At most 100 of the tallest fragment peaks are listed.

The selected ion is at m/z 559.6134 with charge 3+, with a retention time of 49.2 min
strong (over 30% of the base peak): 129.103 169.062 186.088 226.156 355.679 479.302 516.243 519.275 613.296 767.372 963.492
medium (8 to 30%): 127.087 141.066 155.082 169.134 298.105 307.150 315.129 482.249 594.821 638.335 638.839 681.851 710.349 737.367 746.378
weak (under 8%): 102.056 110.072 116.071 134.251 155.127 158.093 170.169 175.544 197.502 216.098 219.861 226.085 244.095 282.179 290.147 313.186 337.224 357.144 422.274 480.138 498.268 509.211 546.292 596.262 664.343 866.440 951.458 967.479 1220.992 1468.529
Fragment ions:
  102.06 Imm-E
  127.09 int(GP-CO)
  155.08 int(GP)
  158.09 a2
  169.06 b2-NH3
  186.09 b2
  216.10 int(NE-CO)
  226.09 int(NE-H2O)
  226.16 int(PK)
  244.10 int(NE)
  290.15 y2
  298.11 b3-NH3
  307.15 y5++
  313.19 int(SPK)
  315.13 b3
  355.68 y6++
  422.27 int(PKPV)
  479.30 int(PKPVG)
  482.25 y9++
  516.24 y4
  546.29 y10++
  594.82 y11++
  596.26 y5-NH3
  613.30 y5
  638.34 y12++
  638.84 y12++ M+1
  681.85 y13++
  710.35 y6
  737.37 y14-H2O++
  746.38 y14++
  767.37 y7
  866.44 y8
  963.49 y9
  967.48 b10
Sequence: ANESSPKPVGPPPERD [0.99]
Calculated monoisotopic mass: 1675.8166 Da
Error: +1.1 ppm
Source protein: Allograft inflammatory factor 1-like (AIF1L, Q9BQI0)
Protein positions: 130-145
Neutral mass: 1675.818 Da

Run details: The sample material stems from Homo sapiens. Experimental condition: material: cultured cells; method: SILAC triplex (light, medium, heavy), Q Exactive HCD DDA; mixed cell types: embryonic stem cells, embryonic stem cell-derived MSC, bone marrow-derived MSC; extract: cytosolic protein fraction; fraction: 3. Note that fragmentation was by HCD.